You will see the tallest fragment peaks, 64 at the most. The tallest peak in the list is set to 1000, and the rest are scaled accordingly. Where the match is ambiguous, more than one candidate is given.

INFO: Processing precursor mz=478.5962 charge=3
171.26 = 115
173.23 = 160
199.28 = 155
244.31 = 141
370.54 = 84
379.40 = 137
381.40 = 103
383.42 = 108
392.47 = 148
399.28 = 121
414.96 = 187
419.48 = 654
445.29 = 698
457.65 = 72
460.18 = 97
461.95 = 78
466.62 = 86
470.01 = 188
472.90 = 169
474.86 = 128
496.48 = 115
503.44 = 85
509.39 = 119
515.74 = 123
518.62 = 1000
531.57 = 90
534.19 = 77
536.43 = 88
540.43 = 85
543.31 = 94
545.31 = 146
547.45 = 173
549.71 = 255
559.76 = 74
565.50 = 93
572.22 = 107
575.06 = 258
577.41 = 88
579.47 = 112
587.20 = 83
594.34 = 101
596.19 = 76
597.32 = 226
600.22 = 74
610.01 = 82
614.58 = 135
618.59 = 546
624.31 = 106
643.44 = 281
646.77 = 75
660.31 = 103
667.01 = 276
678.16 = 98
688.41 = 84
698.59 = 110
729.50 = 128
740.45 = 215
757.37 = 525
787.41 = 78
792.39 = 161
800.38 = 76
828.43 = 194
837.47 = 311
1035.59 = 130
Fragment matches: {"244.31": "y2", "643.44": "y5", "740.45": "y6", "837.47": "y7", "419.48": "y7^2", "470.01": "y8^2", "1035.59": "y9", "518.62": "y9^2", "575.06": "y10^2", "618.59": "y11^2", "667.01": "y12^2", "445.29": "y12^3", "199.28": "b2", "399.28": "b4", "496.48": "b5", "597.32": "b6", "531.57": "b10^2", "596.19": "b11^2", "171.26": "a2", "472.90": "precursor-H2O^3"}
First choice: TPSLPTPPNREPK, probability 99%
Elemental formula: C63H104N18O20 | Share of listed intensity explained: 52% | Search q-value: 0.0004 | Neutral mass: 1432.767 Da | Order taken from the database: N9-R10, P12-K13

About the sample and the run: The sample was sourced from Pogona vitticeps. The proteins were cleaved with trypsin. Mass spectrometer used: Orbitrap Fusion Lumos. Fragment tolerance: 0.5 m/z.